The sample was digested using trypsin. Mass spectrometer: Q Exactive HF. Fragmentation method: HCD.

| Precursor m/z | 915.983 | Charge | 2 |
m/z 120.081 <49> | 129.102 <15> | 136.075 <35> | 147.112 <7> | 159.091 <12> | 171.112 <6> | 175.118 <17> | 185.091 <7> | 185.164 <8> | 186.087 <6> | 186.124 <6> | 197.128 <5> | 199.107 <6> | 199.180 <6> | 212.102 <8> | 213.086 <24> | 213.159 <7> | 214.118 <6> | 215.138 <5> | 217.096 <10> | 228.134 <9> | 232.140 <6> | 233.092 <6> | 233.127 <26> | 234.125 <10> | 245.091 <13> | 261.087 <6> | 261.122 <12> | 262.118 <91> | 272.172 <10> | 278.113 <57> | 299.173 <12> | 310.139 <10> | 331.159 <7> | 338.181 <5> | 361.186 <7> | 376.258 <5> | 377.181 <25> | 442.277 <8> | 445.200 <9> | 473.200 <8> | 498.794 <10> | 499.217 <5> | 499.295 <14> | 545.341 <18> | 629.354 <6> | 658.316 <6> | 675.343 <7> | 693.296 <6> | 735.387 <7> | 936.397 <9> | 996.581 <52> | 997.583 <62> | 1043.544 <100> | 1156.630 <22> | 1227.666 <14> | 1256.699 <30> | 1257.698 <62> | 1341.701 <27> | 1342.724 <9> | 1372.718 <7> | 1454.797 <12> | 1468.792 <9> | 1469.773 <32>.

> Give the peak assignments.
175.12 -> y1 +R; 232.14 -> y2 +G; 545.34 -> y5 +SLI; 1043.54 -> y10; 1156.63 -> y11 +L; 1227.67 -> y12 +A; 1341.70 -> y13 +N; 1454.80 -> y14 +I; 278.11 -> b2 +YN; 377.18 -> b3 +V; 675.34 -> b6 +INA; 261.09 -> b2-NH3; 658.32 -> b6-NH3; 299.17 -> INA internal; 499.22 -> PNTAD internal; 136.08 -> imm Y

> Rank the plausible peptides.
YNVINALPNTADSLIGR (confidence 99%)

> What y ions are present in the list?
y1, y2, y5, y10, y11, y12, y13 and y14.

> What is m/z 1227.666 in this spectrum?
m/z 1227.666 is y12: the last 12 residues (ALPNTADSLIGR), charge 1+.

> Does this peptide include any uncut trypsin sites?
Count: 0.

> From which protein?
Protein FAM135A (Fam135a, Q6NS59), residues 1464 to 1480; it is shared, with other genes numbering 1.